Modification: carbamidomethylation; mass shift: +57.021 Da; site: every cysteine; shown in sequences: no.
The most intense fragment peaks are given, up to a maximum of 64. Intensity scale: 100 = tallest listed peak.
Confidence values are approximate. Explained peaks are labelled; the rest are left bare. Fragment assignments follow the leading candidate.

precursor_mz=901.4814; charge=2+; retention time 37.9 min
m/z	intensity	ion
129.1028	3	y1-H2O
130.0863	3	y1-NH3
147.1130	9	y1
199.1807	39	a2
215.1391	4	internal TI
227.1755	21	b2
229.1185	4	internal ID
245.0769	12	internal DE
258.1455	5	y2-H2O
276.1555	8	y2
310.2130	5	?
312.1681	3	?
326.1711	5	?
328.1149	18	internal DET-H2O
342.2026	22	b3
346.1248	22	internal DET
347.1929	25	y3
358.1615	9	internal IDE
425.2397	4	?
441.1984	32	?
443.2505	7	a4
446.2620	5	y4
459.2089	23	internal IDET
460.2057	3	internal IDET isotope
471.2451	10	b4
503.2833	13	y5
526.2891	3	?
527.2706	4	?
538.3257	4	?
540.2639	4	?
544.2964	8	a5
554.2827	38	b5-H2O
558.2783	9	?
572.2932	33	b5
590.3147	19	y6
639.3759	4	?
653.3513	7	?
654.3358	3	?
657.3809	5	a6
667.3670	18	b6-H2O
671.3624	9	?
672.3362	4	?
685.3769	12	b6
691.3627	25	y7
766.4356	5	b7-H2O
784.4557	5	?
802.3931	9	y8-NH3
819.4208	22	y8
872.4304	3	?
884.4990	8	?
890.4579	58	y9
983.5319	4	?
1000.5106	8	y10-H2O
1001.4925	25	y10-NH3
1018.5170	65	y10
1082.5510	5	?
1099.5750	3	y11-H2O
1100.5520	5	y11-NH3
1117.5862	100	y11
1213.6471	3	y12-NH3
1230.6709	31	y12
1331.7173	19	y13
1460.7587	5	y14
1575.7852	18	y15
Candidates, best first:
1) LIDETIVQAQTSGVAEK (prob. 99%)
Molecular formula: C77H132N20O29
Calculated monoisotopic mass: 1800.9469 Da
Precursor error: +0.7 ppm
Intensity explained: 86%
Backbone bonds with an ion: 15 of 16
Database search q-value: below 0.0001
Protein match: Glutamate/aspartate ABC transporter substrate-binding protein (GPY51_11870, A0A6L9JJC4)
Residues: 243-259
Precursor neutral mass: 1800.948 Da

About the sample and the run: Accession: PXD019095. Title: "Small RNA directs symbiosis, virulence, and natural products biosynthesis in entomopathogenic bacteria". Source species: Photorhabdus laumondii. Cell pellets lysed in deoxycholate buffer, reduced with TCEP, alkylated with chloroacetamide, trypsin digested, desalted on C18 spin columns; nanoLC C18 30 min gradient on Q Exactive Plus, label-free quantification. Digestion of the proteins employed trypsin.